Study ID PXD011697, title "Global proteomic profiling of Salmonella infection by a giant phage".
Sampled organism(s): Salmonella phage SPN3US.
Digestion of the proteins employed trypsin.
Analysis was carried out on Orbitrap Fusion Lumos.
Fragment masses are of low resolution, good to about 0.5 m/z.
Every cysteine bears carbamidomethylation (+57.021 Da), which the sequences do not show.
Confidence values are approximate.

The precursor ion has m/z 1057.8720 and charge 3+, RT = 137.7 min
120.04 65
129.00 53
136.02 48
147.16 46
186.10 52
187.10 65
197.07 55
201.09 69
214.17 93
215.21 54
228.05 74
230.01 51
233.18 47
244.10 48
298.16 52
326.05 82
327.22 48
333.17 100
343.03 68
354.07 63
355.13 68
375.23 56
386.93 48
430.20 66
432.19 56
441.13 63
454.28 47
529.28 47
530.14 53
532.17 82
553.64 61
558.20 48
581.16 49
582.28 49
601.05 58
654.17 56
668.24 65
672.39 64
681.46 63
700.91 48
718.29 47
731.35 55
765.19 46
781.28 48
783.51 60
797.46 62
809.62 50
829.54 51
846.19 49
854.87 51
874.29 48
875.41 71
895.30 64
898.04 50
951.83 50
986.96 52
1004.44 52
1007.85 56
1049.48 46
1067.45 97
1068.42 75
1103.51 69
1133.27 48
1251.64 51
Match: GGANASNTFSGTLTVTVDQVLAN[Deamidated]GNLHVVGEK
Chance of being right: 65%
Other possibilities: GGANASNTFSGTLTVTVDQVLANGN[Deamidated]LHVVGEK, 20%; anything else, 15%
Localization is not certain.
Fragment ions (best match): 120.04 (immonium F), 129.00 (y1-H2O+), 147.16 (y1+), 333.17 (y3+), 432.19 (y4+), 668.24 (y6+), 781.28 (y7+), 895.30 (y8+), 1067.45 (y10+), 1068.42 (y10+ 13C), 1133.27 (y22++), 1251.64 (y12+)